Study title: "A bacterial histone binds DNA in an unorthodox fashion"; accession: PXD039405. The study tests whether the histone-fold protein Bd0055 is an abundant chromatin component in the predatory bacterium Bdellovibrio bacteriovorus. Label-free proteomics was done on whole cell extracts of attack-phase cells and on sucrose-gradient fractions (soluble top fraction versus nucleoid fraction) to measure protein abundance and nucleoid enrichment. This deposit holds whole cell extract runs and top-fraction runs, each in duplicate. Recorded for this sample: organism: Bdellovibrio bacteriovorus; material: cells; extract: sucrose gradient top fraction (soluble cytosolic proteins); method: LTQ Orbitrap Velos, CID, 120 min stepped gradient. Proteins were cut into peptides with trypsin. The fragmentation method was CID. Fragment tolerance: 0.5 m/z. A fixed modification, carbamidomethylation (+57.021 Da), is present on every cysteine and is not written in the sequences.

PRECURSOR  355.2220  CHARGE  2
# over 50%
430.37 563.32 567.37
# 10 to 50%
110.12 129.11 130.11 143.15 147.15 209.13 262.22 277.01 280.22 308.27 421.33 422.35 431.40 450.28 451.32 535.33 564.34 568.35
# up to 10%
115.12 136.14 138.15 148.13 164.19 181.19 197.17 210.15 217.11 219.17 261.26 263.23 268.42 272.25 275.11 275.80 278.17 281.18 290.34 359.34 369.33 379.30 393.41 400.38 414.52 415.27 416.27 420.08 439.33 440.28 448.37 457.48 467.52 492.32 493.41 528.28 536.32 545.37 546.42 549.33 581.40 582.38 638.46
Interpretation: AAHAVLK, 99%
Molecular formula: C32H56N10O8 | Matched intensity: 64% | Bonds covered: 6 of 6
Labelled peaks:
mz,ion
110.12,Imm-H
115.12,a2
129.11,y1-H2O
143.15,b2
147.15,y1
262.22,b3-H2O
280.22,b3
359.34,y3
430.37,y4
431.40,y4 13C
450.28,b5
451.32,b5 13C
545.37,b6-H2O
563.32,b6
564.34,b6 13C
567.37,y5
568.35,y5 13C
638.46,y6